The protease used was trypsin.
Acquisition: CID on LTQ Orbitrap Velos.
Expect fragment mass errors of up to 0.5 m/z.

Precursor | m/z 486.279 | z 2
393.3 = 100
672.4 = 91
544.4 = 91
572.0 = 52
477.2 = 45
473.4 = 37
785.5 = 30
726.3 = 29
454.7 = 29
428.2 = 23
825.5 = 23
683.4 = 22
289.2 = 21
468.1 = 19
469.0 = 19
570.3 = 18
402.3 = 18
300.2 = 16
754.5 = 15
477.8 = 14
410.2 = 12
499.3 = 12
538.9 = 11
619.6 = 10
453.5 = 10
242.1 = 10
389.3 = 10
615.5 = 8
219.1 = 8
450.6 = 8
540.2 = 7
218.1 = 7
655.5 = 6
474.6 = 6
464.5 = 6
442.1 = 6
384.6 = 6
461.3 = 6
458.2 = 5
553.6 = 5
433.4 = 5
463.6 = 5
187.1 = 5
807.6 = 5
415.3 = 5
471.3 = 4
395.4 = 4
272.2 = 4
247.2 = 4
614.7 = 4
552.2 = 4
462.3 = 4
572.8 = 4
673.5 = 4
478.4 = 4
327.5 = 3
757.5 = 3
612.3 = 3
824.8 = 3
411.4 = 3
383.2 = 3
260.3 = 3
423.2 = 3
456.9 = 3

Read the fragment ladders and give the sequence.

In neutral form, the 2+ precursor at m/z 486.279 has a mass of 970.543 Da.

y series, C-terminal end first, starting from the mass of water plus a proton (19.018):
y2 218.1: +199.1 = a mass that would fit A + K/Q
y3 289.2: +71.1 = A
y4 402.3: +113.1 = L/I
y5 473.4: +71.1 = A
y6 544.4: +71.0 = A
y7 672.4: +128.0 = K/Q
y8 785.5: +113.1 = L/I
The whole peptide (MH+) lies 186.1 above the last y ion, matching a mass that would fit W, or A + D, or E + G, or S + V

The b series goes from the N-terminus, and its starting value is a proton (1.007):
b? 187.1: +186.1 = a mass that would fit W, or A + D, or E + G, or S + V
b? 300.2: +113.1 = L/I
b? 428.2: +128.0 = K/Q
b? 499.3: +71.1 = A
b? 570.3: +71.0 = A
b? 683.4: +113.1 = L/I
b? 754.5: +71.1 = A
b? 825.5: +71.0 = A
Whole peptide (MH+, less water) minus the last b ion: 128.0 = K/Q

The steps fix [186.1]L(K/Q)AALAA(K/Q), where a mass stands for residues that they leave open. Any L could be I.

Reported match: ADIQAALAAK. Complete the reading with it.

- AD: calculated 186.064, observed 186.1
Whole peptide: calculated 970.545 Da, measured 970.543.

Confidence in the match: 0.99
Fragment annotation: 187.1 = b(2); 218.1 = y(2); 289.2 = y(3); 300.2 = b(3); 393.3 = y(8)++; 402.3 = y(4); 410.2 = b(4)-H2O; 411.4 = b(4)-H2O M+1; 428.2 = b(4); 471.3 = a(5); 473.4 = y(5); 477.2 = prec-H2O++; 499.3 = b(5); 544.4 = y(6); 552.2 = b(6)-H2O; 570.3 = b(6); 672.4 = y(7); 673.5 = y(7) M+1; 683.4 = b(7); 754.5 = b(8); 785.5 = y(8); 825.5 = b(9)